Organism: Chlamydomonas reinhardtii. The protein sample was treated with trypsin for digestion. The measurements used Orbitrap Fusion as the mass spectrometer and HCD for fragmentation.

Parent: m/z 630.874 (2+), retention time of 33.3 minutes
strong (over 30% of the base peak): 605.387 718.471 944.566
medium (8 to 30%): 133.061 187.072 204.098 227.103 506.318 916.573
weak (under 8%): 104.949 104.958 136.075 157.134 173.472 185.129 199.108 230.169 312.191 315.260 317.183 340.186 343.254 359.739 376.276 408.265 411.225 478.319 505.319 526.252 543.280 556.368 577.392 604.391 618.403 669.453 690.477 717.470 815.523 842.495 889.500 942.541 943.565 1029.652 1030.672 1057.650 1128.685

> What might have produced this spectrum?
[TMT6plex]-LYVLPEIAN (almost certain, 99%)

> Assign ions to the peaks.
133.061 y_1
204.098 y_2
317.183 y_3
543.280 y_5
343.254 b_1
506.318 b_2
605.387 b_3
718.471 b_4
815.523 b_5
944.566 b_6
1057.650 b_7
1128.685 b_8
187.072 y_2-NH3
526.252 y_5-NH3
315.260 a_1
478.319 a_2
577.392 a_3
690.477 a_4
916.573 a_6
1029.652 a_7
157.134 internal IA-CO
185.129 internal IA
199.108 internal PE-CO
227.103 internal PE
340.186 internal LPE
411.225 internal PEIA
136.075 immonium Y
230.169 intact tag

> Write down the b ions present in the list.
b1, b2, b3, b4, b5, b6, b7 and b8.

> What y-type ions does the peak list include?
y1, y2, y3 and y5.